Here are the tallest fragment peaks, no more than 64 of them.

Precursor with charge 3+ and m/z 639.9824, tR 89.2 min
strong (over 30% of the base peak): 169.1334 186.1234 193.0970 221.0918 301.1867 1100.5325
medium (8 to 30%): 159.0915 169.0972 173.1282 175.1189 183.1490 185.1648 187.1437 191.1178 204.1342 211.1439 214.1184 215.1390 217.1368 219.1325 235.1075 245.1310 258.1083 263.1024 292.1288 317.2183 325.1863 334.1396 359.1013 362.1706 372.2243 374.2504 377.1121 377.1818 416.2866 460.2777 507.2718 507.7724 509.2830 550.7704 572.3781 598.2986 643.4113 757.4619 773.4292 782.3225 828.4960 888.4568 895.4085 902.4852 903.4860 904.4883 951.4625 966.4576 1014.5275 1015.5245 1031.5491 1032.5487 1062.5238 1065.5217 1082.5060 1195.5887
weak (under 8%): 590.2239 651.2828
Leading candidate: NVC(cam)DTISDNAANAGVVLGK
Estimated confidence: high, 90%
PTMs: carbamidomethylation on C3 | Calculated mass: 1916.9262 Da | Mass error: -0.4 ppm | Intensity explained: 14% | Backbone bonds with an ion: 9 of 18 | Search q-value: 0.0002 | From protein: 2-oxo-hepta-3-ene-1,7-dioic acid hydratase, putative (SPOA0024, Q5LLJ4) | Position in protein: 156-174 | Taxon: Ruegeria pomeroyi
Peak assignments: 204.1342 y2, 317.2183 y3, 416.2866 y4, 572.3781 y6, 643.4113 y7, 757.4619 y8, 828.4960 y9, 214.1184 b2, 590.2239 b5, 186.1234 a2

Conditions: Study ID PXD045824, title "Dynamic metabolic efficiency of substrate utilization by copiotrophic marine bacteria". Species in the dataset: Alteromonas macleodii and Ruegeria pomeroyi DSS-3. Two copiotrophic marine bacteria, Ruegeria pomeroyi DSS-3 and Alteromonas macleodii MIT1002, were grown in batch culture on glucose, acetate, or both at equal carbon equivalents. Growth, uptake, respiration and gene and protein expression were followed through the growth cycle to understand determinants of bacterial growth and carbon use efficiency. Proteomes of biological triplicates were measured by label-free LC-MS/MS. Sample conditions: strain: DSS-3; material: cells; medium: glucose + acetate. The peptides result from digestion with trypsin. The instrument in this experiment was Orbitrap Fusion.